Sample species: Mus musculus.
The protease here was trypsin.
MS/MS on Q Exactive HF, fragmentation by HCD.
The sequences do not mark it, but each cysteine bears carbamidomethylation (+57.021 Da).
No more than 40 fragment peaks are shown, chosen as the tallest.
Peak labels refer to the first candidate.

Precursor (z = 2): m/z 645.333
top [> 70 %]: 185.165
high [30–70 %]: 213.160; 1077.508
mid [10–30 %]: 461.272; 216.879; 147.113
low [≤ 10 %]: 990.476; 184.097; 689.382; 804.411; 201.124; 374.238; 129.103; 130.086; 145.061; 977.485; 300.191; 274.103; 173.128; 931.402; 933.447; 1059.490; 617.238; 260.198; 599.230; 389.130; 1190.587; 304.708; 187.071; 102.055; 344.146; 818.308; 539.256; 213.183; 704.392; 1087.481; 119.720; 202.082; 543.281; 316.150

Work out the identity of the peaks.
* 147.113 = y1
* 260.198 = y2
* 374.238 = y3
* 461.272 = y4
* 689.382 = y5
* 804.411 = y6
* 933.447 = y7
* 990.476 = y8
* 1077.508 = y9
* 539.256 = y9++
* 1190.587 = y10
* 213.160 = b2
* 300.191 = b3
* 129.103 = y1-H2O
* 130.086 = y1-NH3
* 1059.490 = y9-H2O
* 185.165 = a2
* 145.061 = int SG
* 173.128 = int LS-CO
* 187.071 = int GE
* 201.124 = int LS
* 202.082 = int SN
* 274.103 = int SGE
* 316.150 = int K[Succinyl]S
* 344.146 = int DK[Succinyl]
* 389.130 = int SGED
* 543.281 = int K[Succinyl]SNI
* 102.055 = imm. E

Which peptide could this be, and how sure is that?
VLSGEDK[Succinyl]SNIK [confident]

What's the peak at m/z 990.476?
The peak at m/z 990.476 belongs to y8, i.e. the last 8 residues (GEDKSNIK), charge 1+.

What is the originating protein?
Hemoglobin subunit alpha (Hba, P01942), residues 2 to 12; the same sequence is also encoded elsewhere (other genes: 7).

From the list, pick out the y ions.
y1, y2, y3, y4, y5, y6, y7, y8, y9 and y10.